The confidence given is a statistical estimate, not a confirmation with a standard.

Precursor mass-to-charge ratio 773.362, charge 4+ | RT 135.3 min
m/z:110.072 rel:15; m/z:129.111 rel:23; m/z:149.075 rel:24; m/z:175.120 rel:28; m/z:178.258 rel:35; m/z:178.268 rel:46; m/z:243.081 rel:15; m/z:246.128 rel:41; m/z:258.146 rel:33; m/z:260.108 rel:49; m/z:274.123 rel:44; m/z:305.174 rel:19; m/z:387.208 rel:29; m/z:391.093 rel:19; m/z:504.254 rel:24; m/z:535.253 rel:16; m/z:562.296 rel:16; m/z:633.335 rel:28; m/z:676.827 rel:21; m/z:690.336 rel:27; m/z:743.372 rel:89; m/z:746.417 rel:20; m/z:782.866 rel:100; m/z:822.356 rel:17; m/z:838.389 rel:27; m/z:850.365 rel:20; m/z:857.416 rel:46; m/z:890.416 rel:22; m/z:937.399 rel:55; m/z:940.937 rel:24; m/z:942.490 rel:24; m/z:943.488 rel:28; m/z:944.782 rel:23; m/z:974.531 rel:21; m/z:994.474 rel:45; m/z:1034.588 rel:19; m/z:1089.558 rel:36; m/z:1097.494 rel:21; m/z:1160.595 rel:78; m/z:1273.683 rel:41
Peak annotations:
y_1: 175.120
y_6: 743.372
y_7: 857.416
y_8: 994.474
y_11++: 676.827
y_13++: 782.866
y_15++: 890.416
y_16++: 940.937
b_2: 260.108
b_8: 1097.494
y_9-H2O: 1089.558
y_14-NH3++: 838.389
b_2-NH3: 243.081
imm H: 110.072
Candidate sequences:
  MQYYLHNFLTSQPDMNLHNPEVQDR	90%
Chemical formula: C135H200N38O42S2
Theoretical neutral mass: 3089.4124 Da
Share of listed intensity explained: 41%
Bonds covered: 10 of 24
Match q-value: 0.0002
Organism: Rhizobium etli
Measured neutral mass: 3089.419 Da

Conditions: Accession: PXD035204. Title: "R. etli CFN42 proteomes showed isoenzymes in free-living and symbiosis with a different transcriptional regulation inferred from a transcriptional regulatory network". The sample analysed here came from Rhizobium etli CFN 42. Recorded for this sample: strain: CFN42; material: bacteroids from root nodules; setting: symbiosis with Phaseolus vulgaris; time: 18 days post-inoculation. Protease: trypsin. Fragmentation: HCD; instrument: LTQ.